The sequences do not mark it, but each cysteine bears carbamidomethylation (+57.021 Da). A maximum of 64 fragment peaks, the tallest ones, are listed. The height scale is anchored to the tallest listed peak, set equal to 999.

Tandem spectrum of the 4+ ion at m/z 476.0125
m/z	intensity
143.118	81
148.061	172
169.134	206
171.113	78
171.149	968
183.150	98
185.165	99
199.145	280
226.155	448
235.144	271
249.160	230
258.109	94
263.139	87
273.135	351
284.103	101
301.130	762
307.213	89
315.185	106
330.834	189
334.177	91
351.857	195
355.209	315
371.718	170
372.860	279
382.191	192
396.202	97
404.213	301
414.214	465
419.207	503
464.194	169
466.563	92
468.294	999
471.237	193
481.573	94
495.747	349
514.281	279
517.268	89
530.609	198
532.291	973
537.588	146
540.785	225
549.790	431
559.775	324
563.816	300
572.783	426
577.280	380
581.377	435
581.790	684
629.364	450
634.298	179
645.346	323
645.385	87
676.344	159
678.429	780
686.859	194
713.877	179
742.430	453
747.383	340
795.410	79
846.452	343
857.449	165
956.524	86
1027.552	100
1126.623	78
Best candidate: VVLYHYVAVNNPKKQE (confident)
Theoretical neutral mass: 1900.0207 Da
Mass error: +0.1 ppm
Share of listed intensity explained: 36%
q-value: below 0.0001
Protein's organism: Mus musculus
Observed mass: 1900.021 Da
Order not fixed by the main ion series: P12-K13, K14-Q15
Fragment matches: y1 +E (148.061); y3 +KQ (404.213); y5 +PK (629.364); y5 2+ (315.185); y7 +NN (857.449); y8 +V (956.524); y9 +A (1027.552); y9 2+ (514.281); y10 +V (1126.623); y10 2+ (563.816); y11 2+ +Y (645.346); y12 2+ +H (713.877); y13 2+ +Y (795.410); y13 3+ (530.609); b2 +VV (199.145); y2-H2O (258.109); a2 (171.149); internal YVA (334.177); internal LYH (414.214); internal YHY (464.194); internal NPKK (468.294); internal HYVA (471.237); internal LYHY (577.280)

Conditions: Protease digestion: not performed. Measurements were performed with Q Exactive as the instrument.